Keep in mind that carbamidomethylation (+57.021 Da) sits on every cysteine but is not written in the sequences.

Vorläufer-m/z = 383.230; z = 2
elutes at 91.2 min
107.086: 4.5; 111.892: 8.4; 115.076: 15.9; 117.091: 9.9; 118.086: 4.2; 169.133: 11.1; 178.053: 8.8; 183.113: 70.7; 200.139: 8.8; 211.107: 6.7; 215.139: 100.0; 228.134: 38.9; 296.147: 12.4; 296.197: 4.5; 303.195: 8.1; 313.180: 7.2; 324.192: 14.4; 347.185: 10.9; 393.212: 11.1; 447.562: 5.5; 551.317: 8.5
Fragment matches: 118.09 = y1+, 215.14 = y2+, 211.11 = b2+, 324.19 = b3+, 551.32 = b5+, 183.11 = a2+, 296.20 = a3+, 200.14 = int LN-CO, 228.13 = int LN
Match: [-17.0265]-QVLNLPV 95%
Molecular formula: C36H60N8O10; Backbone bonds with an ion: 4 of 6; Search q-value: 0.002; Measured neutral mass: 764.445 Da; Order not shown by the fragments: Q1-V2, N4-L5

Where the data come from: Taxon: Synechococcus elongatus PCC 7942 = FACHB-805. Recorded for this sample: strain: PCC 7942; material: isolated thylakoid membranes; genotype: wild type; medium: BG11; treatment: growth light (40 µmol photons m-2 s-1); time: 14 days. The enzyme used for digestion was trypsin. Data were collected on Q Exactive.